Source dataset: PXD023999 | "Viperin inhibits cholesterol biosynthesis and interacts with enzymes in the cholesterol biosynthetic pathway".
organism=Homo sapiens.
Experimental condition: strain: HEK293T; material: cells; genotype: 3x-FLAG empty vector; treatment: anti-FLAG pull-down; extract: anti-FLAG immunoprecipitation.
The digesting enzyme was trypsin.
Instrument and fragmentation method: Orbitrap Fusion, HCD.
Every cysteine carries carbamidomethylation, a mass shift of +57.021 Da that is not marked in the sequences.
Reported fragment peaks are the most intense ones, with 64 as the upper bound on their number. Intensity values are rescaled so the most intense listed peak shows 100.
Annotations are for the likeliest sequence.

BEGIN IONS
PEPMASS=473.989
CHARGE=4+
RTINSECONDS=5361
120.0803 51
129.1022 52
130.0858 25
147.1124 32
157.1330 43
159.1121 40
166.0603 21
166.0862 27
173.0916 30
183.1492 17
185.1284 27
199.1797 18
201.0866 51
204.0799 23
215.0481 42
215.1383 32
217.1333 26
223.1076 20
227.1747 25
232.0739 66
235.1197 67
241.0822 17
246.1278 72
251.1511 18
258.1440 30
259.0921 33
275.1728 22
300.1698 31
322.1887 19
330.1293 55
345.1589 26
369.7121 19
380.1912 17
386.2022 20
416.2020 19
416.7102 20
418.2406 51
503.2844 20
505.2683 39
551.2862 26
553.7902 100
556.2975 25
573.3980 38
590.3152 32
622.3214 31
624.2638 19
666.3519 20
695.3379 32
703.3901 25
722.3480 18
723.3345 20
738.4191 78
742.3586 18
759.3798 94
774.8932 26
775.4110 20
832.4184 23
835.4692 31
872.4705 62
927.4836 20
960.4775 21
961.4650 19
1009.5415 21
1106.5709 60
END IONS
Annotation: 147.1124 y_1+, 275.1728 y_2+, 551.2862 y_4+, 622.3214 y_5+, 759.3798 y_6+, 380.1912 y_6++, 872.4705 y_7+, 1009.5415 y_8+, 505.2683 y_8++, 1106.5709 y_9+, 553.7902 y_9++, 774.8932 y_13++, 232.0739 b_2+, 345.1589 b_3+, 416.2020 b_4+, 129.1022 y_1-H2O+, 130.0858 y_1-NH3+, 258.1440 y_2-NH3+, 386.2022 y_3-H2O+, 742.3586 y_6-NH3+, 666.3519 y_11-NH3++, 204.0799 a_2+, 322.1887 internal-IHA, 330.1293 internal-AEE, 556.2975 internal-PHIHA, 120.0803 imm(F)
Match: ACLAEELPHIHAFEQK (confidence 0.99)
Theoretical neutral mass: 1891.9251 Da
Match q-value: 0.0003
Protein: BolA-like protein 2 (BOLA2, Q9H3K6)
Location: 58-73
Taxon: Homo sapiens
Precursor neutral mass: 1891.927 Da
Peptide ends: one end was not made by the enzyme